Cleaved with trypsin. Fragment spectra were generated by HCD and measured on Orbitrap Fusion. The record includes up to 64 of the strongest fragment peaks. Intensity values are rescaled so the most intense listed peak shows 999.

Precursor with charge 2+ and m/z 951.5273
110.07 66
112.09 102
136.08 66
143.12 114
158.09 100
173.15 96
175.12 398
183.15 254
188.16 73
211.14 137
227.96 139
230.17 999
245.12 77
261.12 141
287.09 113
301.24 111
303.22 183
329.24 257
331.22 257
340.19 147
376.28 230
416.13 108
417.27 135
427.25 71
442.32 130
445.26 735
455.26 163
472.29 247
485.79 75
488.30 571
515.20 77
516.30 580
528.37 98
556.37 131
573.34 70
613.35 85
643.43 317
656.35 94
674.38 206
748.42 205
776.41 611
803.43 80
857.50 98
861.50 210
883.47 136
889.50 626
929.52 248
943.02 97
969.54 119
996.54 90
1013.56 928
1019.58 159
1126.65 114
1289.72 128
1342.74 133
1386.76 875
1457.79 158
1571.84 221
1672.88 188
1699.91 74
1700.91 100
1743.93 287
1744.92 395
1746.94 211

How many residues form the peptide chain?
15 residues long.

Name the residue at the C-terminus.
Residue: arginine (R).

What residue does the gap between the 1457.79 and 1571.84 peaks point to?
The spacing of 114.05 matches asparagine (N), whose residue mass is 114.04.

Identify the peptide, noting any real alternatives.
* (+229.16)-TNAPYIPIETTPISR, probability 99%

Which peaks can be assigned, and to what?
y1 (175.12) | y4 (472.29) | y5 (573.34) | y6 (674.38) | y7 (803.43) | y9 (1013.56) | y10 (1126.65) | y11 (1289.72) | y12 (1386.76) | y13 (1457.79) | y14 (1571.84) | b1 (331.22) | b2 (445.26) | b3 (516.30) | b4 (613.35) | b5 (776.41) | b6 (889.50) | y1-NH3 (158.09) | y2-NH3 (245.12) | y4-NH3 (455.26) | y9-NH3 (996.54) | b2-H2O (427.25) | a1 (303.22) | a2 (417.27) | a3 (488.30) | a5 (748.42) | a6 (861.50) | precursor-NH3²⁺ (943.02) | int(IP-CO) (183.15) | int(IP) (211.14) | int(PY) (261.12) | int(PIE) (340.19) | Imm-R-NH3 (112.09) | Imm-Y (136.08) | whole tag (230.17)